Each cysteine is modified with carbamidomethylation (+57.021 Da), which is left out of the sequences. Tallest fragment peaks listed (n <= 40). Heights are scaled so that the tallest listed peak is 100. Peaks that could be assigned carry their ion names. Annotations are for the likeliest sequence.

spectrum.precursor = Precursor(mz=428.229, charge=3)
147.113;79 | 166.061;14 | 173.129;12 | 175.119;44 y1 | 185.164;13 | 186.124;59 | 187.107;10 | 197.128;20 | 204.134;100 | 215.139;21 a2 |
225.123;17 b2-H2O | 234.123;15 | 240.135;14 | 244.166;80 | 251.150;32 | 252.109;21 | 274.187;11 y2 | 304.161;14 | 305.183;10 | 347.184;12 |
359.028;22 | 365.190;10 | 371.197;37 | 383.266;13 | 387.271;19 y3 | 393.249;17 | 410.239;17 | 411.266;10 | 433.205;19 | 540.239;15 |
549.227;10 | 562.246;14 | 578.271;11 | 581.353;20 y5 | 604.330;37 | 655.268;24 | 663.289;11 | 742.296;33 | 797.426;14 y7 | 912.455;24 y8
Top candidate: IEKDTDGHLVR (confident, 99%)
Mods: none
Molecular formula: C54H91N17O19
Calculated monoisotopic mass: 1281.6677 Da
Share of listed intensity explained: 18%
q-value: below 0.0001
From protein: Na(+)/H(+) exchange regulatory cofactor NHE-RF3 (Pdzk1, Q9JJ40)
Precursor neutral mass: 1281.665 Da

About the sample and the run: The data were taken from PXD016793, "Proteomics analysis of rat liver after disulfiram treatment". Sample origin: Rattus norvegicus. The study asks how long-term dietary disulfiram changes the liver proteome in relation to its anti-obesity effects. Male Sprague-Dawley rats were fed standard diet alone or supplemented with a low or high dose of disulfiram for 12 weeks (8 per group). Livers were analysed by label-free proteomics. Conditions of this sample: strain: Sprague-Dawley; material: liver; treatment: none (standard diet alone); dose: 0 mg/kg body weight; medium: standard diet; time: 12 weeks. The digesting enzyme was trypsin. How were the spectra acquired? On Q Exactive, using HCD.